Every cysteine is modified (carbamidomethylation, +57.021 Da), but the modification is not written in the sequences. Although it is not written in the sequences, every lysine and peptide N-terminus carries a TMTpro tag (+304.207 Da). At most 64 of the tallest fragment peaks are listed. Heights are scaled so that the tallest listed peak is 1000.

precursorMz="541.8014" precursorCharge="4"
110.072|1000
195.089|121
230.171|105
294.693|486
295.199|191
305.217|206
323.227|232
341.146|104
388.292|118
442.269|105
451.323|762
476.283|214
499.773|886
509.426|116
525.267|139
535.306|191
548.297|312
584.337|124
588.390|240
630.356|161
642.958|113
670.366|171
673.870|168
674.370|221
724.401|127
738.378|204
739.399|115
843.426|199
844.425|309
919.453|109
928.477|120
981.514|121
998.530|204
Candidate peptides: {"GGGPGPRDPPPGETHK": "99%"}
Modifications: only the fixed ones; Share of listed intensity explained: 67%; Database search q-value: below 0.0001; Source protein: Ras-related protein R-Ras (Rras, P10833); Location: 16-31; Organism: Mus musculus; Residues the ladder does not order: G1-G3, P4-G5, P6-D8, P10-G12
Interpreted peaks: H immonium 110.072, y2^2+ 294.693, intact tag 305.217, y1 451.323, b3 476.283, b8^2+ 499.773, y7^2+ 535.306, b9^2+ 548.297, y2 588.390, b5 630.356, b12^2+ 673.870, b12^2+ isotope 674.370, b13^2+ 738.378, b8-17 981.514, b8 998.530

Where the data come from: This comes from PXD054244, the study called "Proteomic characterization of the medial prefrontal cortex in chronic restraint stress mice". The sample comes from Mus musculus. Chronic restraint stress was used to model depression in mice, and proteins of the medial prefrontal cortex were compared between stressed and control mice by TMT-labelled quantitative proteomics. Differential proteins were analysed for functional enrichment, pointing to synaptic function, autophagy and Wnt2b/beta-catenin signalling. Recorded for this sample: material: medial prefrontal cortex. Protease for the digest: trypsin. Mass spectrometer: Orbitrap Fusion Lumos.